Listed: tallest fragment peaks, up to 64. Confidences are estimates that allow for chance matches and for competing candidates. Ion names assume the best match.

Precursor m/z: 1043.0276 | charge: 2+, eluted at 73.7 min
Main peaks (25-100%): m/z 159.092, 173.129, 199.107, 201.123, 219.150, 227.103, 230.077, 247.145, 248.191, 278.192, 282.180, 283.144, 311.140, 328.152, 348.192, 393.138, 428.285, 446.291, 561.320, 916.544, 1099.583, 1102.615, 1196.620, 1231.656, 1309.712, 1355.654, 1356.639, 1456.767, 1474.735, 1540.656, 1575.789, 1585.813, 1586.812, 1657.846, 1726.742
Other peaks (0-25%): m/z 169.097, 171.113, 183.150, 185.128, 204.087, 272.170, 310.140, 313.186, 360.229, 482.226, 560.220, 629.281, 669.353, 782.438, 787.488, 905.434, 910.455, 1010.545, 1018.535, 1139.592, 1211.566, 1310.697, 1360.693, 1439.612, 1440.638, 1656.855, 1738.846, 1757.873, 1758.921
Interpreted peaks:
185.128,y1
313.186,y2
669.353,y5
782.438,y6
1010.545,y8
1139.592,y9
1196.620,y10
1309.712,y11
1456.767,y12
1585.813,y13
1656.855,y14
1757.873,y15
199.107,b2
328.152,b3
629.281,b6
310.140,b3-18
482.226,b5-18
171.113,a2
1586.812,y13 M+1
1657.846,y14 M+1
Top hit: TPETAEFLGEDLLQVEQR(+10.01) (99%)
PTMs: a heavy SILAC label on R18; Formula: C84[13C]6H143N19[15N]4O33; Calculated monoisotopic mass: 2084.0301 Da; Error: +5.0 ppm; Matched intensity: 27%; Backbone bonds with an ion: 13 of 17; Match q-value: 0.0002; Neutral mass: 2084.041 Da; Order not fixed by the main ion series: T1-P2, D11-L12, Q14-E16

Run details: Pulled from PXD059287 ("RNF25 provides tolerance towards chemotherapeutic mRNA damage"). Species of origin: Homo sapiens. For digestion, trypsin was used. Fragment spectra were generated by HCD and measured on Q Exactive Plus.